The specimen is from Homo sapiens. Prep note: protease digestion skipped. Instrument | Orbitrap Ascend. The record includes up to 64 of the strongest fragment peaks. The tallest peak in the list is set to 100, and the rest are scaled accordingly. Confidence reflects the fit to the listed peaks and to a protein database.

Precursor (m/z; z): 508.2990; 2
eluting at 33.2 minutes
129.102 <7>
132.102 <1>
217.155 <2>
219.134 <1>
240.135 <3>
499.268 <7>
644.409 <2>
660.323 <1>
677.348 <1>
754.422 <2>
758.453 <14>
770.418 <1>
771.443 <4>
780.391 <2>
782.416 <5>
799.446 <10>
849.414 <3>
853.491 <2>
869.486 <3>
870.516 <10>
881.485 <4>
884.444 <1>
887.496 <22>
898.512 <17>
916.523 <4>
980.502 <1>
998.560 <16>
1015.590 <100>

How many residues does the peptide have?
The peptide has 9 residues.

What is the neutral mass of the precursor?
It comes to 1014.583 Da, via (m/z − 1.00728) × 2.

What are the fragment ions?
ion	m/z
y2 +VV	217.155
y6	644.409
y7 +N	758.453
y8 +E	887.496
b7	799.446
b8 +V	898.512
y8-H2O	869.486
b2-H2O	240.135
b7-NH3	782.416
b8-NH3	881.485
a7	771.443
a8	870.516
p	1015.590

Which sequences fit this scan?
1. KENGRTLVV, near certain, 99%

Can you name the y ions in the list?
y2, y6, y7 and y8.

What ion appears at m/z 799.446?
m/z: 799.446 | Ion: b7 | Description: the first 7 residues (KENGRTL), charge 1+

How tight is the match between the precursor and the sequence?
The m/z should be 508.2984 in theory, so the error is +1.2 ppm.

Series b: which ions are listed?
b7 and b8.